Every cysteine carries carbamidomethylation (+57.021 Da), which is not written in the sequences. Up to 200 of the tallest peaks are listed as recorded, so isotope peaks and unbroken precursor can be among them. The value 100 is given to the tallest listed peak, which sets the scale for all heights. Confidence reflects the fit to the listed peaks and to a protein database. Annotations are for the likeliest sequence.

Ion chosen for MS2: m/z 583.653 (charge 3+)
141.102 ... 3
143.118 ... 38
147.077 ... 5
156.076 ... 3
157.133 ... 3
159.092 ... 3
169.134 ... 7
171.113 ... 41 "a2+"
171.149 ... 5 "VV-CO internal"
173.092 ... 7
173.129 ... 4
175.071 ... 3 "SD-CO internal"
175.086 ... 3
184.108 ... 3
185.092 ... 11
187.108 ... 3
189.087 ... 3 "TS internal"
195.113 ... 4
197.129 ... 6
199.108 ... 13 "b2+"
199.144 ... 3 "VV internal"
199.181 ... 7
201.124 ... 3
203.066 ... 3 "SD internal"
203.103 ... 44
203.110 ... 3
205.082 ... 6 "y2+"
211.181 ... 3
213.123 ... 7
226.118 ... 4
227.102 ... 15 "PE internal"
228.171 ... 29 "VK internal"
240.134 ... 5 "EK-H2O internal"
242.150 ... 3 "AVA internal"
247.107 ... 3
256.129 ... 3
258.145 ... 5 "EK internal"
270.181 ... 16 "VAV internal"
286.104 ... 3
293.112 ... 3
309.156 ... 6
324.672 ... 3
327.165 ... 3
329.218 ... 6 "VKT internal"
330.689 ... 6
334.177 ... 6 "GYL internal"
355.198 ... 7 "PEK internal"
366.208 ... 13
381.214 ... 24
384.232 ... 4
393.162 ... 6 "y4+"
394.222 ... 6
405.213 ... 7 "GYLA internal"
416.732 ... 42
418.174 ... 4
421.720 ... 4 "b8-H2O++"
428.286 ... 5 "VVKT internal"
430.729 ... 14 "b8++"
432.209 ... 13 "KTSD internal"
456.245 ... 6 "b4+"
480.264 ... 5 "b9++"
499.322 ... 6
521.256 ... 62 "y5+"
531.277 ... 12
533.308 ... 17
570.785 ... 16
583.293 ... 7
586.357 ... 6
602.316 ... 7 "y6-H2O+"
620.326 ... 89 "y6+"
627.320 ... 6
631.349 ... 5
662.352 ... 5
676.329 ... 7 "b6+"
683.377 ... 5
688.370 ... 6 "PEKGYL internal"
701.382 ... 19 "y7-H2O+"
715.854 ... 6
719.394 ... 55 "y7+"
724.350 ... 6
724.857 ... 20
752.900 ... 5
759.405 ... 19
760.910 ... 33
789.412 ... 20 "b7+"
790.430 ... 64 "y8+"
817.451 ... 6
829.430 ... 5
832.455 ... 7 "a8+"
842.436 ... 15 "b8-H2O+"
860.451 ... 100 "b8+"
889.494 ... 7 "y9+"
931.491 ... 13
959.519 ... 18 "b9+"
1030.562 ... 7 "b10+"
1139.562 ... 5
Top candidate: TPEKGYLAVAVVKTSDA
Assignment confidence: confident
Could also be: -
Calculated mass: 1747.9356 Da
Share of listed intensity explained: 58%
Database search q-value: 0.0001

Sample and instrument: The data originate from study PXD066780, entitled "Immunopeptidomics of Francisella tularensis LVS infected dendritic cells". Prep note: protease digestion skipped. Measured on Q Exactive.